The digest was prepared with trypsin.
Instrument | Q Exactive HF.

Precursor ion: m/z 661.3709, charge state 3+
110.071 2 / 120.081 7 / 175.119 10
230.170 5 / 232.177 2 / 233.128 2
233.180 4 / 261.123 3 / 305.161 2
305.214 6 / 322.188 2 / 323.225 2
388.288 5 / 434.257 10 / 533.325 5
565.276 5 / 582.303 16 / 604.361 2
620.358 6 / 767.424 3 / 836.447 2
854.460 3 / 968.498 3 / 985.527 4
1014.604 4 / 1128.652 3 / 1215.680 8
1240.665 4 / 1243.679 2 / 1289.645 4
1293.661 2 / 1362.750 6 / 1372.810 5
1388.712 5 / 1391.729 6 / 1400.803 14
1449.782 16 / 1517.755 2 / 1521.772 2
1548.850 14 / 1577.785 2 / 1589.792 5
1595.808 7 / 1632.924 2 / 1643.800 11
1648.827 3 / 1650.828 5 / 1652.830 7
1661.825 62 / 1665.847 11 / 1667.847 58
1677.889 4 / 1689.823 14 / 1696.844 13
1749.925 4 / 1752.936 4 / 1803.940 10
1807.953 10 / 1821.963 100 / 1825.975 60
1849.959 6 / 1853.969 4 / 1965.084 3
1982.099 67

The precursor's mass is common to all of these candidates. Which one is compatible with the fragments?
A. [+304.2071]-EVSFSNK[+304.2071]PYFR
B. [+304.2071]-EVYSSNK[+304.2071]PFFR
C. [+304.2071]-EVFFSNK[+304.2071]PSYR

A

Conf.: 99%
Annotation:
  175.12 y1 +R
  322.19 y2 +F
  582.30 y4 +PY
  1014.60 y5 +K[+304.2071]
  1128.65 y6 +N
  1215.68 y7 +S
  1362.75 y8 +F
  1449.78 y9 +S
  1548.85 y10 +V
  434.26 b1 +[+304.2071]-E
  533.33 b2 +V
  620.36 b3 +S
  767.42 b4 +F
  854.46 b5 +S
  968.50 b6 +N
  1400.80 b7 +K[+304.2071]
  305.16 y2-NH3
  565.28 y4-NH3
  836.45 b5-H2O
  1372.81 a7
  1982.10 precursor
  120.08 imm. F
  305.21 whole tag